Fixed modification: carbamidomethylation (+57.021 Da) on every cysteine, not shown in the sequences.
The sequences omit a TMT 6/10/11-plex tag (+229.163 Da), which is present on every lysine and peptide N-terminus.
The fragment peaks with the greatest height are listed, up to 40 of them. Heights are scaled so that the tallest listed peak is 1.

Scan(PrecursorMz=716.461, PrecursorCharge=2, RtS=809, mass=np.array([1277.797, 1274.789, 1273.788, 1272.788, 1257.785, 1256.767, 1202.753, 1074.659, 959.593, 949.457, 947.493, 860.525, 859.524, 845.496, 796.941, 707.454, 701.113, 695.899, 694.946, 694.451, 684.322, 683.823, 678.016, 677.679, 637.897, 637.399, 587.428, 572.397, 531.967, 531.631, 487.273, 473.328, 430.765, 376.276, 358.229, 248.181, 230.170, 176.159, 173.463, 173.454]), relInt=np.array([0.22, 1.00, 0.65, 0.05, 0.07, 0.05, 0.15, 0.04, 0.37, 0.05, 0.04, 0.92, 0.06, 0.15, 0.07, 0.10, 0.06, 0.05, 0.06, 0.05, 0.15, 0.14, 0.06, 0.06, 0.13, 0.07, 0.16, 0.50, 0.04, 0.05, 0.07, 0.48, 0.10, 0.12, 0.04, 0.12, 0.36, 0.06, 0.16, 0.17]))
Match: KGTDVPK, very high
Matched intensity: 45%
Cleavages seen: 4 of 6
Residues whose order the peaks leave open: G2-D4
Fragment matches: 230.170 intact tag | 376.276 y(1) | 430.765 b(4)²⁺ | 473.328 y(2) | 572.397 y(3) | 587.428 b(1) | 707.454 prec-H2O²⁺ | 845.496 y(6) | 860.525 b(4) | 959.593 b(5)

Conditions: Material from Homo sapiens was analysed. Experimental condition: material: sperm from semen; clinical group: normal. The sample was digested using trypsin. Acquired on Orbitrap Fusion with HCD.